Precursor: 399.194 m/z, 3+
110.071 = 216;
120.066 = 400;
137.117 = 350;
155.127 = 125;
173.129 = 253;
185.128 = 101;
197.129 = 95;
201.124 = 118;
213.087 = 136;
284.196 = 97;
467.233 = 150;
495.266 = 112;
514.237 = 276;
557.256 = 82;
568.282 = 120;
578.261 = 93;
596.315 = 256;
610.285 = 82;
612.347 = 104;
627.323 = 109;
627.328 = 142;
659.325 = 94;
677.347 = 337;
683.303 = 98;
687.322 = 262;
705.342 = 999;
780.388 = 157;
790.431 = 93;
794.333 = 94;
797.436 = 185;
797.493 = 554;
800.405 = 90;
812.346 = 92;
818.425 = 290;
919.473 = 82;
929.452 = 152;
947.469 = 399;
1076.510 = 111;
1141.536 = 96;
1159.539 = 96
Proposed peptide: K[Label:13C(6)15N(2)]QSDTHLEET
ID confidence: 0.99
Monoisotopic mass: 1194.5608 Da
Bond coverage: 6 of 9
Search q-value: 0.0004
Protein match: Programmed cell death 1 ligand 1 (CD274, Q9NZQ7)
Position in protein: 281-290
Taxon: Homo sapiens
Measured neutral mass: 1194.560 Da
Annotated peaks:
imm H	110.071
y1	120.066
b4	467.233
b5	568.282
y5-H2O	610.285
a6	677.347
b6	705.342
a7	790.431
b7	818.425
a8	919.473
b8-H2O	929.452
b8	947.469
b9	1076.510

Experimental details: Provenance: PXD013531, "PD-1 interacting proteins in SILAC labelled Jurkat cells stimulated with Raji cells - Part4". The material is from Homo sapiens. Sample conditions: strain: Jurkat T cells with heavy-labelled Raji B cells; material: PD-1-OST affinity-purified complexes from cell lysate; extract: Strep-Tactin affinity purification. The protein sample was treated with trypsin for digestion. The spectra were recorded on Orbitrap Fusion Lumos. Fragment peaks have been charge-reduced to 1+ wherever their charge could be determined.